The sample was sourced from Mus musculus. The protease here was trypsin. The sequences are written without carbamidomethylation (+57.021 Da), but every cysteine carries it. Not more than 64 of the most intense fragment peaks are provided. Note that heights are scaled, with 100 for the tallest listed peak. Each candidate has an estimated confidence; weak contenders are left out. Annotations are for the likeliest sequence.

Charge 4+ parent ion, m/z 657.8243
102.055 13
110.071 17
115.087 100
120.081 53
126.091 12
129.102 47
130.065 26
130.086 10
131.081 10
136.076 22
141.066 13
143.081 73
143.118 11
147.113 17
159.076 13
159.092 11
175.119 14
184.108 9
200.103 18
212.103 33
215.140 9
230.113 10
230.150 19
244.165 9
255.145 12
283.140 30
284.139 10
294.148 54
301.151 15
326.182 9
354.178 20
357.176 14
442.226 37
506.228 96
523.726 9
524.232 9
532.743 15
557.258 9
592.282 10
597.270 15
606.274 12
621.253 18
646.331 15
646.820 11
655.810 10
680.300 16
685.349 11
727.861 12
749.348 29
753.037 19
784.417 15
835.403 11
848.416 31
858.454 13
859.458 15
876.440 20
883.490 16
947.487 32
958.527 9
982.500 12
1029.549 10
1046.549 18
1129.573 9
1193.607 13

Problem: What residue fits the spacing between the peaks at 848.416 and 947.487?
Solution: The gap is 99.071, which matches valine (V), residue mass 99.068.

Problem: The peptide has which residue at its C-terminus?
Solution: Lysine (K)

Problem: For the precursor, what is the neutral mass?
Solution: In daltons, 2627.268, from (m/z − 1.00728) × 4.

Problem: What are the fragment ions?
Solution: y1 +K at 147.113, y2 +M[Oxidation] at 294.148, y4 +PD at 506.228, y5 +D at 621.253, y6 +K at 749.348, y7 +V at 848.416, y8 +V at 947.487, y9 +V at 1046.549, y20+++ at 753.037, b2 +AA at 143.081, b3 +G at 200.103, b4 +T at 301.151, y1-H2O at 129.102, y1-NH3 at 130.086, y2-CH4SO at 230.150, y4-CH4SO at 442.226, y5-CH4SO at 557.258, y6-CH4SO at 685.349, y7-CH4SO at 784.417, y8-CH4SO at 883.490, b4-H2O at 283.140, b5-H2O at 354.178, a2 at 115.087, internal GT-CO at 131.081, internal GT-H2O at 141.066, internal GT at 159.076, internal AGT-H2O at 212.103, internal AGT at 230.113, internal PW at 284.139, internal TAPS at 357.176, imm(E) at 102.055, imm(H) at 110.071, imm(F) at 120.081, imm(W) at 159.092

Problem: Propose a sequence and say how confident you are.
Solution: AAGTAPSGAHTEPWTFVVVKDPDM[Oxidation]K (almost certain, 99%)

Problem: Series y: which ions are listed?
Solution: y1, y2, y4, y5, y6, y7, y8, y9 and y20.

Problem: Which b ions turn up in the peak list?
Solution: b2, b3 and b4.

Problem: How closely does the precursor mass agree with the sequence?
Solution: Referenced to the computed m/z of 657.8245, the error is -0.3 ppm.

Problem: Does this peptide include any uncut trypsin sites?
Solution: The sequence shows 1: after K20.